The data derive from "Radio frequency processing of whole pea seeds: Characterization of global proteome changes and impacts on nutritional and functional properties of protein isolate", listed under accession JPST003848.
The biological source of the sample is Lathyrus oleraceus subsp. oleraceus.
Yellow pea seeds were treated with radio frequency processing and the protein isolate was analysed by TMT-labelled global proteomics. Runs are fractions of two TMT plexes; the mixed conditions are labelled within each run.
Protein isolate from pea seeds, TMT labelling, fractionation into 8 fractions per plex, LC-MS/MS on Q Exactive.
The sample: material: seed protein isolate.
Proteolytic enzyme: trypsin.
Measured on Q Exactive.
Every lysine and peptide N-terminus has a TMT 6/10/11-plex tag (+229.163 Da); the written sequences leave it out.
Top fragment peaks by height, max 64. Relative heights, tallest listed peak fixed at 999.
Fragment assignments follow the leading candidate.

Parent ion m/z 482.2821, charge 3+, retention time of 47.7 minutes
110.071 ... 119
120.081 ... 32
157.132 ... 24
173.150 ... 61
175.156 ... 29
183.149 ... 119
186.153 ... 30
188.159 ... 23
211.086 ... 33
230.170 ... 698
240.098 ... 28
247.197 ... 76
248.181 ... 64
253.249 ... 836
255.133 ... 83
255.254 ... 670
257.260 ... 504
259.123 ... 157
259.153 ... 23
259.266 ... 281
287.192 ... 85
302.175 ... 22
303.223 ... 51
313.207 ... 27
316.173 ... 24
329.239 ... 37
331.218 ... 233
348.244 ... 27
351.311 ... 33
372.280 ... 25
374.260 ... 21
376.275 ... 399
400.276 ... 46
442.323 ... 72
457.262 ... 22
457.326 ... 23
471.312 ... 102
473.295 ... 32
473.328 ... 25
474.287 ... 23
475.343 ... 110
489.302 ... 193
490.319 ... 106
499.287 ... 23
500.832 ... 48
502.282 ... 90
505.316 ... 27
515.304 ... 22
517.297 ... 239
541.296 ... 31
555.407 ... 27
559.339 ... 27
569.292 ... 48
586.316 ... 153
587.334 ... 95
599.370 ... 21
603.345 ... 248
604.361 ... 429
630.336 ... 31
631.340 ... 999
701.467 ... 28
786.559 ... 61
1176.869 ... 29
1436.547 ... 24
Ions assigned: 376.275: y1, 490.319: y2, 604.361: y3, 331.218: b1, 517.297: b2, 631.340: b3, 473.295: y2-NH3, 587.334: y3-NH3, 499.287: b2-H2O, 303.223: a1, 489.302: a2, 603.345: a3, 230.170: cleaved tag
Shortlist:
#1 TWNPINNK (confidence 0.99)
Molecular formula: C60[13C]8H107N15[15N]2O17 | Precursor error: +0.3 ppm | Share of listed intensity explained: 45% | From protein: Ribulose bisphosphate carboxylase small subunit (KIW84_040443, A0A9D4X7I8) | Species: Pisum sativum